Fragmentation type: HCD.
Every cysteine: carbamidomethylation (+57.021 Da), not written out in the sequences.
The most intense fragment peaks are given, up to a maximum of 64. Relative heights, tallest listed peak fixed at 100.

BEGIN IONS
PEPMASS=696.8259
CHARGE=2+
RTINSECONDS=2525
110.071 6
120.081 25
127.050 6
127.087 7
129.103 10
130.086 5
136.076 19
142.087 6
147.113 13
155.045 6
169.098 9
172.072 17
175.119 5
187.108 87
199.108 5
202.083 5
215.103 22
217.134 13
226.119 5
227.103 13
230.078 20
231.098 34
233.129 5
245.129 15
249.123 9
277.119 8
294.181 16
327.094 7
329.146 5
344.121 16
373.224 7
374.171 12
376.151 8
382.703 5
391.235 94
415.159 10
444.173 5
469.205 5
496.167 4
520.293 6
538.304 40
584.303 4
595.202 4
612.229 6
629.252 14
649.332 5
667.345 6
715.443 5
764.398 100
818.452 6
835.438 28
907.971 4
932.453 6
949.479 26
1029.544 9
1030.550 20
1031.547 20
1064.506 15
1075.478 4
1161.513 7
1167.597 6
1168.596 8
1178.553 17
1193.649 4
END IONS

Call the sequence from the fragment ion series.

The 2+ precursor ion, m/z 696.8259, has neutral mass 1391.637 Da.

y ladder from the C-terminus, baseline water + proton = 19.018:
y1 147.113: +128.095 = K
y2 294.181: +147.068 = F
y3 391.235: +97.054 = P
y4 538.304: +147.069 = F
y5 667.345: +129.041 = E
y6 764.398: +97.053 = P
y7 835.438: +71.040 = A
y8 949.479: +114.041 = N
y9 1064.506: +115.027 = D
y10 1178.553: +114.047 = N
Spacing between the final y ion and MH+: 214.09 = a gap that could be D + V

Reading the b ions from the N-terminus, with a proton (1.007) as the start:
b2 215.103: +214.096 = a gap that could be D + V
b3 329.146: +114.043 = N
b4 444.173: +115.027 = D
b6 629.252: +185.079 = a gap that could be A + N, or G + Q

What the steps support is <gap 214.096>NDNAPEFPFK; they leave the rest open.

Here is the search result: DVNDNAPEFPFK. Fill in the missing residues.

The gap of 214.096 is DV, calculated 214.095.
The whole peptide comes to 1391.636 Da, against 1391.637 measured.

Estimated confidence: 99%
Annotated peaks:
mz,ion
147.113,y1
294.181,y2
391.235,y3
538.304,y4
667.345,y5
764.398,y6
382.703,y6^2+
835.438,y7
949.479,y8
1064.506,y9
1178.553,y10
215.103,b2
329.146,b3
444.173,b4
629.252,b6
129.103,y1-18
130.086,y1-17
373.224,y3-18
520.293,y4-18
649.332,y5-18
932.453,y8-17
1161.513,y10-17
612.229,b6-17
187.108,a2
169.098,int. AP
199.108,int. PE-28
202.083,int. ND-28
217.134,int. FP-28
227.103,int. PE
230.078,int. ND
245.129,int. FP
249.123,int. EF-28
277.119,int. EF
344.121,int. NDN
374.171,int. PEF
415.159,int. NDNA
120.081,immonium F